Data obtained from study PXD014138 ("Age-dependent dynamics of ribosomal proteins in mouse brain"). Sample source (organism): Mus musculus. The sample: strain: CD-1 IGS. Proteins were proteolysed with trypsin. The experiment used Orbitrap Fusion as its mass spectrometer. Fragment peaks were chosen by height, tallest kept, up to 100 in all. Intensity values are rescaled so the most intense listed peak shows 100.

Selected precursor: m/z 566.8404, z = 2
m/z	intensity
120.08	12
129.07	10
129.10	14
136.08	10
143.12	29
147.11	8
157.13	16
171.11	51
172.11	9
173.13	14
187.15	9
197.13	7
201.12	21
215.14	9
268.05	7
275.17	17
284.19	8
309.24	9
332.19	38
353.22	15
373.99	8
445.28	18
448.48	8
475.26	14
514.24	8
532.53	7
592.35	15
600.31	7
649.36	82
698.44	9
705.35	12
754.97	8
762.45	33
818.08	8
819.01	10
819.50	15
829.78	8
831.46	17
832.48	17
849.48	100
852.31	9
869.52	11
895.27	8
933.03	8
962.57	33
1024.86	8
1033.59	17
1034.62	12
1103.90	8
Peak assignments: [(120.08, "imm. F"), (129.07, "int GA"), (129.10, "y1-H2O+"), (143.12, "a2+"), (147.11, "y1+"), (171.11, "b2+"), (172.11, "b2+ 13C"), (201.12, "y2-NH3+"), (275.17, "y3+"), (284.19, "b3+"), (332.19, "y4+"), (353.22, "b4-H2O+"), (445.28, "y5+"), (592.35, "y6+"), (649.36, "y7+"), (762.45, "y8+"), (831.46, "y9-H2O+"), (849.48, "y9+"), (962.57, "y10+"), (1033.59, "y11+")]
Matches:
  VAISLGFLGGAK [0.99]
PTMs: none; Calculated mass: 1131.6652 Da; Bond coverage: 10 of 11; Order not fixed by the main ion series: G10-A11